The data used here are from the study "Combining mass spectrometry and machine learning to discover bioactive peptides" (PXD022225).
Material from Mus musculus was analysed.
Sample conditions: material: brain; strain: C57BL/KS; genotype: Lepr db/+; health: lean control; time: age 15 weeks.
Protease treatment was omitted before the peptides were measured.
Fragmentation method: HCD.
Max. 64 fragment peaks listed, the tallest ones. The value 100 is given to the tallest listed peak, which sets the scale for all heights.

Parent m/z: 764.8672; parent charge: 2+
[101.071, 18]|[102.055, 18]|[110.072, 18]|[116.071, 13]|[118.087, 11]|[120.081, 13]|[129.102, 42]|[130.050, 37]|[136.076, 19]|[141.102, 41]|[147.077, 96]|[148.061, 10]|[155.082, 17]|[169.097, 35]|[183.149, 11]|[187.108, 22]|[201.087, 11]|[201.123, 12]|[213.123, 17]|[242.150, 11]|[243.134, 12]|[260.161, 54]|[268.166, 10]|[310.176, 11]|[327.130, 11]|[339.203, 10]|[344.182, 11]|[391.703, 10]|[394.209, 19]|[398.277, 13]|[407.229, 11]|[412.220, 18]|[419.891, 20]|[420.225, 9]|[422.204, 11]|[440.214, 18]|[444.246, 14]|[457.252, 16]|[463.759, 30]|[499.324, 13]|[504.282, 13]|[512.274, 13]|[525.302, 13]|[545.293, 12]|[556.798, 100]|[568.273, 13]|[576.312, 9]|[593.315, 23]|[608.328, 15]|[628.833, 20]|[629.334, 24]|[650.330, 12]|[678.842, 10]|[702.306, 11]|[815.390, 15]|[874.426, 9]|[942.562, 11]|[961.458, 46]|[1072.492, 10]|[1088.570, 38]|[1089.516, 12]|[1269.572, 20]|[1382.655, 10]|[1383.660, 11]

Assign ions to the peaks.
[(147.08, "y1"), (260.16, "y2"), (874.43, "y7"), (961.46, "y8"), (1089.52, "y9"), (650.33, "y11 2+"), (678.84, "y12 2+"), (327.13, "b4"), (440.21, "b5"), (568.27, "b6"), (1269.57, "b12"), (1382.66, "b13"), (130.05, "y1-NH3"), (242.15, "y2-H2O"), (243.13, "y2-NH3"), (1072.49, "y9-NH3"), (422.20, "b5-H2O"), (412.22, "a5"), (268.17, "int GPL"), (339.20, "int PLQ"), (101.07, "imm(Q)"), (102.06, "imm(E)"), (1383.66, "b13 isotope")]

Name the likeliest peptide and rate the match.
GDGPLQSNDKEQLQ [99%]